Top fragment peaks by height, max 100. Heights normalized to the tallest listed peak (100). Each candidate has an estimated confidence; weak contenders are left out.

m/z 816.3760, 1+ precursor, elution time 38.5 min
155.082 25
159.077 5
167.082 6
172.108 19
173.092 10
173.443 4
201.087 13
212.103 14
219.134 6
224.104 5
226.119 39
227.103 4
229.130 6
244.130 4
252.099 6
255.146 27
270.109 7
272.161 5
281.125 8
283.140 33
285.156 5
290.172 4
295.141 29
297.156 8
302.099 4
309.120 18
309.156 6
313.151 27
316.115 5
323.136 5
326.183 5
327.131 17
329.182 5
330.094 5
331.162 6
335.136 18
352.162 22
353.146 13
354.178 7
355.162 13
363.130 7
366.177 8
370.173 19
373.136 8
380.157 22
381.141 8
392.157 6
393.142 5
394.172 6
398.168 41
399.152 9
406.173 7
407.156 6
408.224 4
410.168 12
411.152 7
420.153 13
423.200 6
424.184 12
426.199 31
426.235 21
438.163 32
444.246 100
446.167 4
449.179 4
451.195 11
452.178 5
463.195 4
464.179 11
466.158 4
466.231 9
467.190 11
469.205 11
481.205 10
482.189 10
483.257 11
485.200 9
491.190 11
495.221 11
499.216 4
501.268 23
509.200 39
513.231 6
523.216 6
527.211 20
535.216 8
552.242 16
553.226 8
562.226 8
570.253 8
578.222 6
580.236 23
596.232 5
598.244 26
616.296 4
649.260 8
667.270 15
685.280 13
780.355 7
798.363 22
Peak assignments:
219.134  y2
290.172  y3
444.246  y5
501.268  y6
616.296  y7
201.087  b2
316.115  b3
373.136  b4
527.211  b6
598.244  b7
685.280  b8
272.161  y3-H2O
329.182  y4-H2O
426.235  y5-H2O
483.257  y6-H2O
452.178  b5-H2O
509.200  b6-H2O
580.236  b7-H2O
667.270  b8-H2O
173.092  a2
499.216  a6
570.253  a7
798.363  parent-H2O
212.103  int. GPG
226.119  int. PGA
270.109  int. DGP
283.140  int. GPGA
302.099  int. EDG
313.151  int. PGAS
327.131  int. DGPG
399.152  int. EDGP
Peptide: AEDGPGASL
Confidence: near certain
Theoretical neutral mass: 815.3661 Da
Precursor mass error: +3.2 ppm
Explained intensity: 43%
Backbone bonds with an ion: 6 of 8
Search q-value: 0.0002
From protein: Obscurin-like protein 1 (OBSL1, O75147)
Protein's organism: Homo sapiens
Neutral mass: 815.369 Da
Residues whose order the peaks leave open: A1-E2, P5-G6

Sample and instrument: The sample is from Homo sapiens. Was there a digestion step? No, the peptides were measured without protease treatment. What were the spectra measured on? Orbitrap Fusion.